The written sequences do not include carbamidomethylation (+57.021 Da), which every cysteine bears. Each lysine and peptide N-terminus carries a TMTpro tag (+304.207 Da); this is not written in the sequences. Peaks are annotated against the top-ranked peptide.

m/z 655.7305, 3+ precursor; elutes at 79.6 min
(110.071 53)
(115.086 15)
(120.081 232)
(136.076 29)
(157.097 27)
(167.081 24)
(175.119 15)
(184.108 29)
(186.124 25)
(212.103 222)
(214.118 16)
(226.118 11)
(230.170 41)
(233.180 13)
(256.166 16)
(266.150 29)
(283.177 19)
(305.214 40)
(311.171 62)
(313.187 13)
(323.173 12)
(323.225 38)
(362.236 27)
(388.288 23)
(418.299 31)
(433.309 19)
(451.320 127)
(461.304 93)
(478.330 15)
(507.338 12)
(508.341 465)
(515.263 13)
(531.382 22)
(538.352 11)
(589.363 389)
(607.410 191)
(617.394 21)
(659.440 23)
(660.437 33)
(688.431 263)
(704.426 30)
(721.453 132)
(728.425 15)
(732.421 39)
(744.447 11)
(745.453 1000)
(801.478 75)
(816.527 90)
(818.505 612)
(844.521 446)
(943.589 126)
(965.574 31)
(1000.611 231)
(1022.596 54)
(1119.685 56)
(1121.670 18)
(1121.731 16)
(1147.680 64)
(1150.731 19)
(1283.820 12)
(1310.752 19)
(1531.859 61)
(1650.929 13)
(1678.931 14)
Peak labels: [(451.320, "y1+"), (508.341, "y2+"), (607.410, "y3+"), (721.453, "y4+"), (818.505, "y5+"), (965.574, "y6+"), (1022.596, "y7+"), (1121.670, "y8+"), (362.236, "b1+"), (461.304, "b2+"), (589.363, "b3+"), (688.431, "b4+"), (745.453, "b5+"), (844.521, "b6+"), (943.589, "b7+"), (1000.611, "b8+"), (1147.680, "b9+"), (704.426, "y4-NH3+"), (801.478, "y5-NH3+"), (728.425, "b5-NH3+"), (433.309, "a2+"), (660.437, "a4+"), (816.527, "a6+"), (1119.685, "a9+"), (157.097, "int(VG)"), (184.108, "int(PN-CO)"), (186.124, "int(NV-CO)"), (212.103, "int(PN)"), (214.118, "int(NV)"), (256.166, "int(VGV)"), (311.171, "int(PNV)"), (313.187, "int(GVVG)"), (120.081, "imm. F"), (305.214, "cleaved tag")]
ID: GVQVGVVGFPNVGK (confidence 99%)
Theoretical neutral mass: 1964.1704 Da | Precursor error: -0.4 ppm | Cleavages seen: 13 of 13 | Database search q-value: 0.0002 | From protein: Guanine nucleotide-binding protein-like 3 (Gnl3, Q811S9) | Location: 249-262 | Species: Rattus norvegicus | Observed mass: 1964.170 Da

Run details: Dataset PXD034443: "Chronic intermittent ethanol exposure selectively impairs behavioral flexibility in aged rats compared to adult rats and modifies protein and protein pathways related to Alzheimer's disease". Species sampled: Rattus norvegicus. Proteins were cut into peptides with trypsin. The mass spectrometer was Q Exactive HF.